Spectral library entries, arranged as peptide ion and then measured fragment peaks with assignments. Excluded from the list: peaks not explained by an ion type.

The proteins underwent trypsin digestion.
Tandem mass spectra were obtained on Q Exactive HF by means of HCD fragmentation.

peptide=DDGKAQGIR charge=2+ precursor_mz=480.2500
84.081 26 imm K-NH3
86.097 20 imm L/I
88.040 5 a1
175.119 22 y1
186.123 28 internal GK
203.066 7 a2
231.061 11 b2
328.196 5 y3-NH3
336.710 12 y6^2+
345.224 20 y3
365.221 77 y7^2+
398.166 5 b4-H2O
413.728 4 y8-H2O^2+
422.735 41 y8^2+
471.243 21 precursor-H2O^2+
471.738 31 precursor-NH3^2+
473.282 28 y4
487.216 7 b5
527.292 5 y5-NH3
544.319 100 y5
672.408 6 y6
729.438 15 y7
Confidence in the match: 99%